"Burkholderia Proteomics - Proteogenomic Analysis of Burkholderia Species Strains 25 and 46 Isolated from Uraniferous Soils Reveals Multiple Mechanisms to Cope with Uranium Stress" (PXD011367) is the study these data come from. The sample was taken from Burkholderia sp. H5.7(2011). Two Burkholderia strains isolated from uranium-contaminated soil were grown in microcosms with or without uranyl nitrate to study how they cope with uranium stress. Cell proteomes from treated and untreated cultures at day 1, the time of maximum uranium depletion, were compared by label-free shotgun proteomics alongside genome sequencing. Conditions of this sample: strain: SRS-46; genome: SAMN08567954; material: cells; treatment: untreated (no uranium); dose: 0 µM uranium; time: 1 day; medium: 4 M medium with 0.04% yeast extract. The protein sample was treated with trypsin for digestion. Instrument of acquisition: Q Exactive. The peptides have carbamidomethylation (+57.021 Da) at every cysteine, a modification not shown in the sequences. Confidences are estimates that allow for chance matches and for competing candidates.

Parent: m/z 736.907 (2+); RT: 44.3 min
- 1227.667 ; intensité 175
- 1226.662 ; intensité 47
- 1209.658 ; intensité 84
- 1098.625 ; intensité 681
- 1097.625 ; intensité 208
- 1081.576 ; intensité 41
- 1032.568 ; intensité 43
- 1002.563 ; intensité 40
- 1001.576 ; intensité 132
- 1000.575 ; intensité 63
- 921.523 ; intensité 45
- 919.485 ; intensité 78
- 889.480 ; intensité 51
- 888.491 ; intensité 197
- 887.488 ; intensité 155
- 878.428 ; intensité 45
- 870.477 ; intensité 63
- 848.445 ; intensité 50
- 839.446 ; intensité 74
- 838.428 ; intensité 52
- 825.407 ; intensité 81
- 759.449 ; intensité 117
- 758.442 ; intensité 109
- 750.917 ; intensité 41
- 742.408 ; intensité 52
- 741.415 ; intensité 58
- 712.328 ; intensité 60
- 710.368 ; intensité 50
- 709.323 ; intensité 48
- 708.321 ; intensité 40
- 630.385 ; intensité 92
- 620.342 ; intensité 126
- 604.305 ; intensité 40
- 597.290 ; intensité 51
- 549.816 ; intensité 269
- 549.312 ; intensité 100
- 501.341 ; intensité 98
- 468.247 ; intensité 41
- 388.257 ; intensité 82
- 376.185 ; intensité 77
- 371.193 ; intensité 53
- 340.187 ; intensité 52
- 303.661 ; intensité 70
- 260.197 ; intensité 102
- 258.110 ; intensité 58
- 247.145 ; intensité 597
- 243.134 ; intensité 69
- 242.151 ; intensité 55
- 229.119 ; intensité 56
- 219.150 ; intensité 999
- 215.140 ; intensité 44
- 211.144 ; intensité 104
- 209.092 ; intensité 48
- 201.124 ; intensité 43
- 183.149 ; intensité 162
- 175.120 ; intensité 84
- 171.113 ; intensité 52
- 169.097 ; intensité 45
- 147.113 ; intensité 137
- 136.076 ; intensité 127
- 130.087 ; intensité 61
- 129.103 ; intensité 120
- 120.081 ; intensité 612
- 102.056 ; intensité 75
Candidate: FVEPLEQELQLK
Confidence: 0.99
Other possibilities: none in contention
Mods: none | Monoisotopic mass: 1471.7922 Da | Matched intensity: 60% | Backbone bonds with an ion: 10 of 11 | Order taken from the database: F1-V2
Matched peaks: immonium E at 102.06 | immonium F at 120.08 | y1-H2O at 129.10 | y1-NH3 at 130.09 | y1 at 147.11 | int(PL-CO) at 183.15 | int(VE-CO) at 201.12 | int(PL) at 211.14 | int(LE-CO) at 215.14 | a2 at 219.15 | int(VE) at 229.12 | int(LQ) at 242.15 | int(LE) at 243.13 | b2 at 247.15 | int(EQ) at 258.11 | y2 at 260.20 | int(EPL) at 340.19 | int(LEQ) at 371.19 | b3 at 376.19 | y3 at 388.26 | int(PLEQ) at 468.25 | y4 at 501.34 | y9++ at 549.31 | int(PLEQE) at 597.29 | y5 at 630.39 | y6-NH3 at 741.42 | y6 at 758.44 | b7-H2O at 825.41 | y7 at 887.49 | y8 at 1000.58 | y9 at 1097.63 | y10 at 1226.66